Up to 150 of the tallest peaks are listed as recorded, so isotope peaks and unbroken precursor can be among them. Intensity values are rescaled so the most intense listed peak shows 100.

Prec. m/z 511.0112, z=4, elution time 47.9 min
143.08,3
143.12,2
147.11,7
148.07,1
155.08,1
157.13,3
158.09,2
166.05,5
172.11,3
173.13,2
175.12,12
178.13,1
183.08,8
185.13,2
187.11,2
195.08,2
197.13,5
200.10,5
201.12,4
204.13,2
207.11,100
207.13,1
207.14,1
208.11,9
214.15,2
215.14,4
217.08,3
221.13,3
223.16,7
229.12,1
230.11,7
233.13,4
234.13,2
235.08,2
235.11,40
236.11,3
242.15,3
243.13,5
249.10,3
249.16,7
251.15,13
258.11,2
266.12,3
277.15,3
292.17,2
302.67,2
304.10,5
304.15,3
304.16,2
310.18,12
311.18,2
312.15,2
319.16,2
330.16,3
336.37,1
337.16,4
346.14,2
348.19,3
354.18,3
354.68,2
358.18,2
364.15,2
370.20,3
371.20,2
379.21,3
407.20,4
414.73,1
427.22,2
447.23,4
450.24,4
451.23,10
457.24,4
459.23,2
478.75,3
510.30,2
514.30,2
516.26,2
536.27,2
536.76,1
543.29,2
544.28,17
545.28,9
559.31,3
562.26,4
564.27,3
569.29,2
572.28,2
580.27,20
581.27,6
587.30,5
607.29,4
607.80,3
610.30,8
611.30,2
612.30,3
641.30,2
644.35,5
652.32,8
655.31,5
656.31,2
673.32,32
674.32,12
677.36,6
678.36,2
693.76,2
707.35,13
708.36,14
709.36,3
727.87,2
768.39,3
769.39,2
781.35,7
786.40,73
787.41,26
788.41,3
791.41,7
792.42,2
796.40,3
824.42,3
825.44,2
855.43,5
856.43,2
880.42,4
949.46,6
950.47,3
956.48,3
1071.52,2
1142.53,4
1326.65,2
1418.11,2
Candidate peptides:
1. AQHLHQLAADTFKEFER | very strong
Mods: none; Molecular formula: C91H137N27O27; Calculated monoisotopic mass: 2040.0177 Da; Precursor mass error: -1.0 ppm; Share of listed intensity explained: 19%; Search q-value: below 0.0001; Measured neutral mass: 2040.016 Da; Residues the ladder does not order: A1-Q2
Peak labels: 158.09 = y(1)-NH3; 172.11 = a(2); 175.12 = y(1); 183.08 = b(2)-NH3; 200.10 = b(2); 304.16 = y(2); 319.16 = b(3)-H2O; 337.16 = b(3); 358.18 = b(6)^2; 414.73 = b(7)^2; 450.24 = b(4); 451.23 = y(3); 478.75 = y(7)^2; 536.27 = y(8)^2; 543.29 = b(10)^2; 559.31 = a(5); 562.26 = y(4)-H2O; 569.29 = b(5)-H2O; 580.27 = y(4); 581.27 = y(4)+i; 587.30 = b(5); 607.29 = y(10)^2; 607.80 = y(10)^2+i; 708.36 = y(5); 709.36 = y(5)+i; 727.87 = y(12)^2; 796.40 = y(13)^2; 855.43 = y(6); 856.43 = y(6)+i; 956.48 = y(7); 1071.52 = y(8); 1142.53 = y(9); 1326.65 = y(11)
Probable co-eluting peptide: AYLESFYK (2+, m/z 510.76): 147.11 = y(1); 235.11 = b(2); 310.18 = y(2); 348.19 = b(3); 457.24 = y(3); 544.28 = y(4); 673.32 = y(5); 786.40 = y(6); 949.46 = y(7)

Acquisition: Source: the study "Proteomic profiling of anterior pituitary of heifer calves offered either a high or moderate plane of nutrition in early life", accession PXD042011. Sample source (organism): Bos taurus. Experimental condition: material: anterior pituitary; time: 21 weeks of age. The digesting enzyme was trypsin. Acquisition details: instrument Q Exactive HF, fragmentation HCD.